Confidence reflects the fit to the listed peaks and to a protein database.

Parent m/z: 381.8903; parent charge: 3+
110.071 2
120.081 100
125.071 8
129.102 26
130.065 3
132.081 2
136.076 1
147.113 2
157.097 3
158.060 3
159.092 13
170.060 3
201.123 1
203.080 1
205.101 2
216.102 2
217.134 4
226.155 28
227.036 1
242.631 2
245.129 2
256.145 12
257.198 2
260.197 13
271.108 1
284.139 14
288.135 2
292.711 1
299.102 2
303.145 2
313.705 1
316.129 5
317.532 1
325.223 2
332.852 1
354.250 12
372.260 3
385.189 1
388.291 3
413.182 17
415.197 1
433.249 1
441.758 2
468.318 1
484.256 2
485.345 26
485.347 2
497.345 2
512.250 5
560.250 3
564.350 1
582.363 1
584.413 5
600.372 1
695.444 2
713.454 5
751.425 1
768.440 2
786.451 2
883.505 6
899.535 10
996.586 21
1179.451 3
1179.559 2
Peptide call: FPWEVPKKL
Estimated confidence: confident, 99%
Not ruled out: none close
PTMs: none; Calculated mass: 1142.6488 Da; Precursor error: +0.2 ppm; Intensity explained: 75%; Bonds covered: 7 of 8; Species: Homo sapiens; Precursor neutral mass: 1142.649 Da; Stretches of unproven order: K8-L9
Fragment assignments:
110.071 2 ?
120.081 100 immonium F
125.071 8 ?
129.102 26 ?
130.065 3 ?
132.081 2 ?
136.076 1 ?
147.113 2 ?
157.097 3 ?
158.060 3 ?
159.092 13 immonium W
170.060 3 ?
201.123 1 ?
203.080 1 ?
205.101 2 ?
216.102 2 ?
217.134 4 a2
226.155 28 PK internal
227.036 1 ?
242.631 2 ?
245.129 2 b2
256.145 12 PW-CO internal
257.198 2 KK internal
260.197 13 y2
271.108 1 ?
284.139 14 PW internal
288.135 2 WE-CO internal
292.711 1 y5++
299.102 2 ?
303.145 2 ?
313.705 1 ?
316.129 5 WE internal
317.532 1 ?
325.223 2 VPK internal
332.852 1 ?
354.250 12 PKK internal
372.260 3 ?
385.189 1 ?
388.291 3 y3
413.182 17 PWE internal
415.197 1 WEV internal
433.249 1 ?
441.758 2 y7-NH3++
468.318 1 y4-NH3
484.256 2 ?
485.345 26 y4
485.347 2 ?
497.345 2 ?
512.250 5 PWEV internal
560.250 3 b4
564.350 1 ?
582.363 1 ?
584.413 5 y5
600.372 1 ?
695.444 2 y6-H2O
713.454 5 y6
751.425 1 ?
768.440 2 ?
786.451 2 ?
883.505 6 ?
899.535 10 y7
996.586 21 y8
1179.451 3 ?
1179.559 2 ?

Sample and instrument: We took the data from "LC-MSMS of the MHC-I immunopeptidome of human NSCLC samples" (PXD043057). The sample derives from Homo sapiens. Sample conditions: material: lung tumor tissue; clinical group: non-small cell lung carcinoma; extract: MHC class I immunoprecipitation (W6/32), eluted peptides. Protease digestion: not performed. Instrument of acquisition: orbitrap.